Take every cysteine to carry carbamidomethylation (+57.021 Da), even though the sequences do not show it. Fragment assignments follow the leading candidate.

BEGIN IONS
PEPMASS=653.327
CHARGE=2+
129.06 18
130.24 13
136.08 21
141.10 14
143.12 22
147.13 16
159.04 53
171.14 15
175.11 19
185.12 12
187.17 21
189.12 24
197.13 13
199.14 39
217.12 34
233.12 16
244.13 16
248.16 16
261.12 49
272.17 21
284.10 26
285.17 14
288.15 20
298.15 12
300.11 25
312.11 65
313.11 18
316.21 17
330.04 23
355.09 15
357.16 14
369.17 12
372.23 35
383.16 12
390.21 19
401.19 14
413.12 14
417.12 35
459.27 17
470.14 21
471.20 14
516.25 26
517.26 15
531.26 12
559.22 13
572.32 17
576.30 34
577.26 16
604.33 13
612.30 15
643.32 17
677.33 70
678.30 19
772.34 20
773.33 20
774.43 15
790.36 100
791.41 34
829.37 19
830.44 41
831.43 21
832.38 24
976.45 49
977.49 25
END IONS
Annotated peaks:
y6: 790.36
y5: 677.33
b3-H2O: 312.11
imm. W: 159.04
y7: 976.45
y2: 261.12
b2-H2O: 199.14
y4: 576.30
b2: 217.12
y6 M+1: 791.41
b4: 516.25
y7 M+1: 977.49
a2: 189.12
y6-H2O: 772.34
y5 M+1: 678.30
y3: 390.21
y1-H2O: 129.06
y4 M+1: 577.26
y1: 147.13
y2-NH3: 244.13
y4-NH3: 559.22
Peptide matches:
1. DTLWLTWENK (confidence 99%)
Modified residues: none | Formula: C61H88N14O18 | Theoretical neutral mass: 1304.6401 Da | Intensity explained: 48% | Cleavages seen: 8 of 9 | Taxon: Trichodesmium erythraeum | Residues the ladder does not order: D1-T2

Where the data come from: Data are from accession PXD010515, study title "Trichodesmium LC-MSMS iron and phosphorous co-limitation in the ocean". This sample is of Trichodesmium erythraeum IMS101 origin. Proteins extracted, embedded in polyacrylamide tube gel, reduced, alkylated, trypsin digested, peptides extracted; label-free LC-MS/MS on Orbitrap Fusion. Proteolysis was carried out with trypsin. Mass spectrometer used: Orbitrap Fusion. Expect fragment mass errors of up to 0.5 m/z.